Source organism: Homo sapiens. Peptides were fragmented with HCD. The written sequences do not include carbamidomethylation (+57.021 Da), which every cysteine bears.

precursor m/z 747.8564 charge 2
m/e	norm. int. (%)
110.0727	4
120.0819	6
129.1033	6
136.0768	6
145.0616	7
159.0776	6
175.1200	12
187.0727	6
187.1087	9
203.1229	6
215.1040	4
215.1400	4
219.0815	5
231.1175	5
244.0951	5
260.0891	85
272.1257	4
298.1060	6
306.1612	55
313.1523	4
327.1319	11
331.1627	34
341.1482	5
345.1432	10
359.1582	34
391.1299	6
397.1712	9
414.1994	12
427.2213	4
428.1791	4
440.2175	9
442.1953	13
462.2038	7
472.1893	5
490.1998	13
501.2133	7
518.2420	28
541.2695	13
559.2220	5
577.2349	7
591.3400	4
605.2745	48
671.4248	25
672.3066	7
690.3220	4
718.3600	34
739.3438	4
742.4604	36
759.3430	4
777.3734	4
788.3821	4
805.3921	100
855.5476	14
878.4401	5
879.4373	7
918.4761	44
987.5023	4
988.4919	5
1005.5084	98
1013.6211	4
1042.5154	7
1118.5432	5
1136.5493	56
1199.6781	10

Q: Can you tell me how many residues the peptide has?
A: Residue count: 14.

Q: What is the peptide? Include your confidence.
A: SGDVMSLSLSPDMR (0.99)

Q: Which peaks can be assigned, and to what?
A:
  805.3921 y7
  1005.5084 y9
  260.0891 b3
  1136.5493 y10
  306.1612 y2
  605.2745 y5
  918.4761 y8
  359.1582 b4
  718.3600 y6
  331.1627 a4
  518.2420 y4
  490.1998 b5
  175.1200 y1
  187.1087 internal DV-CO
  577.2349 b6
  501.2133 y4-NH3
  672.3066 b7-H2O
  145.0616 b2
  462.2038 a5
  203.1229 internal VM-CO
  1118.5432 y10-H2O
  988.4919 y9-NH3
  219.0815 internal MS
  472.1893 b5-H2O
  231.1175 internal VM
  341.1482 b4-H2O
  559.2220 b6-H2O
  759.3430 b8-H2O
  739.3438 precursor-NH3^2+
  987.5023 y9-H2O
  272.1257 internal GDV
  215.1040 internal DV
  690.3220 b7

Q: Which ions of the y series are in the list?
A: y1, y2, y4, y5, y6, y7, y8, y9 and y10.

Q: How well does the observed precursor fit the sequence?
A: Theoretical m/z = 747.8500, thus error = +8.6 ppm.